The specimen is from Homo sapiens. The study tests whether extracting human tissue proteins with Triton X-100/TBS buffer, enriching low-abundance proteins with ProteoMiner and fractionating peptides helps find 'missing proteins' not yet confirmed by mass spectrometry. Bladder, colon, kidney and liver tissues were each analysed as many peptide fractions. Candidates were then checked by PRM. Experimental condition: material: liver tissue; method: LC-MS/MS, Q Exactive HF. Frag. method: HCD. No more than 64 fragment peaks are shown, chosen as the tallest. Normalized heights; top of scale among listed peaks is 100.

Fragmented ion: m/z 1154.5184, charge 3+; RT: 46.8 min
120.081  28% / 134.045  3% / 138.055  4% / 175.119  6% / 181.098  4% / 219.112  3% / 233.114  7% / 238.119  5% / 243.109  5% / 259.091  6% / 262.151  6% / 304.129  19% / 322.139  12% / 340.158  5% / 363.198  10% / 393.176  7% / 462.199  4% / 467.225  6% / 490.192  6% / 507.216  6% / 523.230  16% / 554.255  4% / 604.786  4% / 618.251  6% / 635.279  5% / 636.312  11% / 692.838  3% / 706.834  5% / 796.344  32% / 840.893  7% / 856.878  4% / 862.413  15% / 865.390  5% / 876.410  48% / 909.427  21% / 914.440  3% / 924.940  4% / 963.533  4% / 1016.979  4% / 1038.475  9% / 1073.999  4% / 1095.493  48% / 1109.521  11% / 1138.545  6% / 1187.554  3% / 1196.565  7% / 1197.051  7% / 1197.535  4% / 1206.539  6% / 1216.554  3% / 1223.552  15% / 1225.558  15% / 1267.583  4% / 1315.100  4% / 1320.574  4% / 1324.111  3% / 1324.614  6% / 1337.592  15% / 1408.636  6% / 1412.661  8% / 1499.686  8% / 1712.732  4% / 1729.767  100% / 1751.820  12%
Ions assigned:
120.08 → Imm-F
175.12 → y1
219.11 → FA internal
243.11 → NQ internal
262.15 → y2
304.13 → SSF-H2O internal
322.14 → SSF internal
363.20 → y3
393.18 → SSFA internal
462.20 → LC[Carbamidomethyl]TS internal
523.23 → y4
636.31 → y5
796.34 → y6
856.88 → y15-NH3^2+
865.39 → y15^2+
909.43 → y7
1038.48 → y8
1095.49 → y9
1206.54 → y10-NH3
1223.55 → y10
1320.57 → y11-NH3
1324.61 → b24-H2O^2+
1337.59 → y11
1408.64 → y12
1712.73 → y15-NH3
1729.77 → y15
Best hit: FEDAN[Deamidated]LDEC[Carbamidomethyl]IPATVRSSFANQGEIC[Carbamidomethyl]LC[Carbamidomethyl]TSR
Estimated probability: 0.60
Close rivals: FEDANLDEC[Carbamidomethyl]IPATVRSSFANQGEIC[Carbamidomethyl]LC[Carbamidomethyl]TSR as its M+1 isotope (0.20); FEDANLDEC[Carbamidomethyl]IPATVR[Deamidated]SSFANQGEIC[Carbamidomethyl]LC[Carbamidomethyl]TSR (0.05)
Protein match: 2-aminomuconic semialdehyde dehydrogenase (ALDH8A1, Q9H2A2)